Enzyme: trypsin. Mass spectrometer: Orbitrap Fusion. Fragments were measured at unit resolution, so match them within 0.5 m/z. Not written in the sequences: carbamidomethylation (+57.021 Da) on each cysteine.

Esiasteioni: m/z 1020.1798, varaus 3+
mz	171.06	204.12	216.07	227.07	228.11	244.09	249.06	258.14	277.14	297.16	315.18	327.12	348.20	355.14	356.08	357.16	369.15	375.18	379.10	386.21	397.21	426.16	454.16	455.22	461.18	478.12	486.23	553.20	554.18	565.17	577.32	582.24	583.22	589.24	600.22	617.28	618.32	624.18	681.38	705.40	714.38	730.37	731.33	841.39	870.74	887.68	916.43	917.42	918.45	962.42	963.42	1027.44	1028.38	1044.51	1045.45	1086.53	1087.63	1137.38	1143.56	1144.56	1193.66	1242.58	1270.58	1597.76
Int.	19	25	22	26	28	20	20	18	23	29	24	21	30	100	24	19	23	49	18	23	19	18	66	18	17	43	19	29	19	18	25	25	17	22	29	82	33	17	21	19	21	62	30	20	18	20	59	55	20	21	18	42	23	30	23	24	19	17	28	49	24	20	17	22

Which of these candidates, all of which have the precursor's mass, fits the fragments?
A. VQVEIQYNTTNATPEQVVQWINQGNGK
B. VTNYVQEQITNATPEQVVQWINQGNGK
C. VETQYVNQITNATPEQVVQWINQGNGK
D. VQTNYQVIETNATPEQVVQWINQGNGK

B; VTNYVQEQITNATPEQVVQWINQGNGK. Matches (b and y ions) = 10 for A, 13 for B, 9 for C and 9 for D.

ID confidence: 0.99
Annotated peaks: y2 = 204.12, b3-H2O = 297.16, b3 = 315.18, y4 = 375.18, b4-NH3 = 461.18, b4 = 478.12, y5-NH3 = 486.23, b5 = 577.32, y6-NH3 = 600.22, y6 = 617.28, y6 13C = 618.32, b6 = 705.40, y7 = 730.37, y7 13C = 731.33, y8 = 916.43, b8 = 962.42, y9-NH3 = 1027.44, y9-NH3 13C = 1028.38, y9 = 1044.51, y9 13C = 1045.45, y10 = 1143.56, y11 = 1242.58